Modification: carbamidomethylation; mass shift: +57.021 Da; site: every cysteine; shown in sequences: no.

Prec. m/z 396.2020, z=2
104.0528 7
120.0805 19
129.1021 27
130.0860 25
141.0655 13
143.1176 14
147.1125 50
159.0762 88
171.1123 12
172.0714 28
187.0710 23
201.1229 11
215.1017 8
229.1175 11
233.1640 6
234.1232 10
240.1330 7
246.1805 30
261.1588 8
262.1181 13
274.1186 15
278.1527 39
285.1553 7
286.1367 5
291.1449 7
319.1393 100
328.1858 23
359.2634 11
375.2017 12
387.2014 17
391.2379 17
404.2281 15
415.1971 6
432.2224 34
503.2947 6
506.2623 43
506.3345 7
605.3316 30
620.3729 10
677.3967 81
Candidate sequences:
* DAVDLMK | very high, 99%
Mods: none | Chemical formula: C33H58N8O12S | Calculated mass: 790.3895 Da | Mass error: -0.1 ppm | Stretches of unproven order: D1-A2
Fragment ions:
104.0528 7 imm M
120.0805 19 ?
129.1021 27 y1-H2O
130.0860 25 y1-NH3
141.0655 13 ?
143.1176 14 ?
147.1125 50 y1
159.0762 88 a2
171.1123 12 ?
172.0714 28 ?
187.0710 23 b2
201.1229 11 ?
215.1017 8 ?
229.1175 11 ?
233.1640 6 ?
234.1232 10 ?
240.1330 7 ?
246.1805 30 ?
261.1588 8 ?
262.1181 13 ?
274.1186 15 ?
278.1527 39 y2
285.1553 7 ?
286.1367 5 b3
291.1449 7 ?
319.1393 100 ?
328.1858 23 VDL internal
359.2634 11 ?
375.2017 12 ?
387.2014 17 ?
391.2379 17 y3
404.2281 15 ?
415.1971 6 ?
432.2224 34 ?
503.2947 6 ?
506.2623 43 y4
506.3345 7 ?
605.3316 30 y5
620.3729 10 ?
677.3967 81 ?

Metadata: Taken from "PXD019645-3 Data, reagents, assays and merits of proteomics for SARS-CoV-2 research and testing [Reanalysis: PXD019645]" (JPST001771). The sample: material: cells. The digesting enzyme was trypsin. The peptides were measured on Orbitrap Fusion Lumos.